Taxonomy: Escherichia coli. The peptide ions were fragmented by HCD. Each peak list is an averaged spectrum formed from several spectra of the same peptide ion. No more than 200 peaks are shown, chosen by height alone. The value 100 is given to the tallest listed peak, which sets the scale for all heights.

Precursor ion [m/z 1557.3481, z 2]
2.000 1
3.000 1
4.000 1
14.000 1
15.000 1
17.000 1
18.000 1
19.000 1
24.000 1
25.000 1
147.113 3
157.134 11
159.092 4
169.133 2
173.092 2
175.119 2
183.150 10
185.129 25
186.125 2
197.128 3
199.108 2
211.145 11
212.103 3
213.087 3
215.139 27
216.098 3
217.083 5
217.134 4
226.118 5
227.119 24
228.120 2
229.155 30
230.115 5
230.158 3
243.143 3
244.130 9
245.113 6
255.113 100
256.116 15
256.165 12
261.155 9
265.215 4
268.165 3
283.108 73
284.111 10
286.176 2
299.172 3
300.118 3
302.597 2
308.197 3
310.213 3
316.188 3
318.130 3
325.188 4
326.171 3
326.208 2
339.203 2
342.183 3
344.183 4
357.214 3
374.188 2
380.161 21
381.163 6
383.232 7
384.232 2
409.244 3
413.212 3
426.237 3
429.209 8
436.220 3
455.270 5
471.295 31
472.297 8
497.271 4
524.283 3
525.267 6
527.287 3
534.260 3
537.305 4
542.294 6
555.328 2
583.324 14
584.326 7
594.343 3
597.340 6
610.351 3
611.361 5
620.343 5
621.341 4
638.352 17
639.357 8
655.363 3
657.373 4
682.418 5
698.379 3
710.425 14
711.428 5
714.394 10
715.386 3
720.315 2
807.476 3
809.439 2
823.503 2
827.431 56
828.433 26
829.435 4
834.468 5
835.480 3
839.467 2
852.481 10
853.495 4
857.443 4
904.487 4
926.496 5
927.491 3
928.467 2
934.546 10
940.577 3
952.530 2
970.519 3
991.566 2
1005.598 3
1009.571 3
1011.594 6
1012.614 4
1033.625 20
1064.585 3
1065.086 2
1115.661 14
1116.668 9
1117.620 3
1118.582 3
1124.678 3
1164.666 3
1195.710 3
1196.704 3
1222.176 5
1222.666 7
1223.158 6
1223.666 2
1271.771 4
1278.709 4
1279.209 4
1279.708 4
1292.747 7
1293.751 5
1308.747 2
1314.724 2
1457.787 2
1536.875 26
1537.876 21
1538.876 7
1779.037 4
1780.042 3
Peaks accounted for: 471.295 y4 | 1536.875 y14 | 185.129 b2 | 1537.876 y14 M+1 | 638.352 b7-NH3 | 256.165 b3 | 157.134 a2 | 714.394 y6 | 244.130 y2-NH3 | 261.155 y2 | 472.297 y4 M+1 | 639.357 b7-NH3 M+1 | 1538.876 y14 M+2 | 525.267 b6-NH3 | 1011.594 y9 | 542.294 b6 | 597.340 int. PIMAIA | 325.188 int. PIN | 657.373 y5 | 829.435 a9 | 159.092 imm(W) | 1012.614 y9 M+1 | 1779.037 y17 | 857.443 b9 | 147.113 y1 | 940.577 y8 | 715.386 y6 M+1 | 299.172 int. NAI | 1195.710 y11 | 970.519 b10 | 1124.678 y10 | 357.214 b4 | 243.143 y2-H2O | 1780.042 y17 M+1 | 524.283 b6-H2O | 655.363 b7 | 342.183 int. PIM | 1196.704 y11 M+1 | 952.530 b10-H2O | 339.203 b4-H2O
First choice: IAATNAISDIFAM[Oxidation]GGKPIMAIAILGWPINK
Match confidence: 0.98
Chemical formula: C143H233N35O38S2
Monoisotopic mass: 3112.6817 Da
Explained intensity: 27%
Backbone bonds with an ion: 18 of 29
Protein: Selenide, water dikinase (selD, P16456)
Residues: 83-112
Stretches of unproven order: I1-A2, N5-A6, S8-D9, F11-M13, G14-K16, P17-M19, P27-I28